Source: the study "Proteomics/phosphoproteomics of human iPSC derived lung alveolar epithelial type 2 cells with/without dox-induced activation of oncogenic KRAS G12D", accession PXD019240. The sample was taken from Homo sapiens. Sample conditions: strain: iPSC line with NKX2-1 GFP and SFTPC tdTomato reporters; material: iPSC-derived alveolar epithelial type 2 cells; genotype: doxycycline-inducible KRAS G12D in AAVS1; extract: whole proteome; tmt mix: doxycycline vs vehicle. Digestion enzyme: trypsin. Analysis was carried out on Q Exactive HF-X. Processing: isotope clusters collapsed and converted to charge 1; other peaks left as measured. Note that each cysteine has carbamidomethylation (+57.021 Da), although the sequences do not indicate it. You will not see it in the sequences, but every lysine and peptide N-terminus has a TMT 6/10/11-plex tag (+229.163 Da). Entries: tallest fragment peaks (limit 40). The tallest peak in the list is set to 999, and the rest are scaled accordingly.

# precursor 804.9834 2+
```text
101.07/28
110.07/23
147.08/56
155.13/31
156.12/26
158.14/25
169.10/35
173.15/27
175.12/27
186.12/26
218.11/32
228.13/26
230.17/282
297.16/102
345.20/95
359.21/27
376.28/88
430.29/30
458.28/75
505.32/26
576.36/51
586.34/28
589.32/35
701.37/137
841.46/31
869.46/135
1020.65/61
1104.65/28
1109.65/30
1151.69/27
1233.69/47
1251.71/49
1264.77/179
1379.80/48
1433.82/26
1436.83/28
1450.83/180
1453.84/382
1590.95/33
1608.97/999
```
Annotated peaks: [(376.28, "y1"), (505.32, "y2"), (576.36, "y3"), (1020.65, "y5"), (1151.69, "y6"), (1264.77, "y7"), (345.20, "b1"), (458.28, "b2"), (589.32, "b3"), (1104.65, "b6"), (1233.69, "b7"), (430.29, "a2"), (1608.97, "parent"), (230.17, "cleaved tag")]
Call: DLMSKAEK (confident)
Elemental formula: C62[13C]12H128N13[15N]3O20S
Mass error: -0.2 ppm
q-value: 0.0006
Protein match: Phosphoglycerate kinase 1 (PGK1, P00558)
Species: Homo sapiens